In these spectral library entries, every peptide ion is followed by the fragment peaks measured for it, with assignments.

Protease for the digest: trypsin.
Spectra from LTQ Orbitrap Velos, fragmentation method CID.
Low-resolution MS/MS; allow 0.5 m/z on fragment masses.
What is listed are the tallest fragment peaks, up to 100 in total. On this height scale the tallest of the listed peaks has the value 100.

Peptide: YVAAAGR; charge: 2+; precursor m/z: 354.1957
136.01;2 / 232.14;1 y2 / 235.09;31 a2 / 263.09;48 b2
264.10;1 / 303.15;4 y3 / 334.15;5 b3 / 345.47;2
374.21;7 y4 / 405.22;3 b4 / 423.45;1 / 445.27;100 y5
446.24;5 y5 M+1 / 476.31;2 b5 / 544.30;2
ID confidence: confident, 99%

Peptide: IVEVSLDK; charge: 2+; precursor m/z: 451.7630
175.12;2 / 185.10;16 a2 / 187.14;1 / 213.10;18 b2
310.15;3 / 322.19;9 / 323.17;1 / 342.17;5 b3
366.64;1 / 375.21;1 y3 / 379.33;2 / 395.23;1
416.25;3 / 433.24;6 / 434.22;4 / 435.23;3
439.21;2 / 440.02;2 / 441.49;3 / 442.42;18
443.21;2 / 462.30;5 y4 / 524.11;2 / 538.34;2
561.34;10 y5 / 562.06;1 / 591.63;1 / 619.33;8
651.47;1 / 660.45;1 / 672.37;3 y6-H2O / 687.40;4
688.52;3 / 689.53;5 / 690.41;100 y6 / 691.41;4 y6 M+1
789.47;7 y7
ID confidence: confident, 99%